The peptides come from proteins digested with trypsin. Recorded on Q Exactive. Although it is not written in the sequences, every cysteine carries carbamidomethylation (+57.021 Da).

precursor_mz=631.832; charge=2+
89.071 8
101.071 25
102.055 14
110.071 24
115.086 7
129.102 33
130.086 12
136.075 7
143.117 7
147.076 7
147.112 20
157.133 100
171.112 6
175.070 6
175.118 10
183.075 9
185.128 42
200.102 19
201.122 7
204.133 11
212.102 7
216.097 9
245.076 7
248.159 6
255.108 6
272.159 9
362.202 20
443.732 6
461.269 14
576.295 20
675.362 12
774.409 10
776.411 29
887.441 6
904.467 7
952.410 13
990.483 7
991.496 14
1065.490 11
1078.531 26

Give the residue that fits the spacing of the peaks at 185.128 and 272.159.
That is a gap of 87.031, so it matches serine (S) (residue mass 87.032).

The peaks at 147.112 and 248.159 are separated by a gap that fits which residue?
The gap is 101.047, which matches threonine (T), residue mass 101.048.

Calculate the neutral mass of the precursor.
1261.649 Da, where the mass equals 2 times (m/z − 1.00728).

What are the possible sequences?
AISSQTVDVNTK (confidence 0.99)

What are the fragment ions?
147.112: y1
248.159: y2
362.202: y3
461.269: y4
576.295: y5
675.362: y6
776.411: y7
904.467: y8
991.496: y9
1078.531: y10
185.128: b2
272.159: b3
129.102: y1-18
130.086: y1-17
887.441: y8-17
443.732: y8-18(2+)
157.133: a2
147.076: int. SS-28
175.070: int. SS
201.122: int. IS
216.097: int. SQ
101.071: imm. Q

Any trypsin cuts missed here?
None were missed.

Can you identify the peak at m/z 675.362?
The peak at m/z 675.362 is assigned to y6, which represents the last 6 residues (VDVNTK), charge 1+.

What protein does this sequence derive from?
Acyl-CoA-binding domain-containing protein 6 (ACBD6, A0A671YL27), residues 194 to 205.

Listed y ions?
y1, y2, y3, y4, y5, y6, y7, y8, y9 and y10.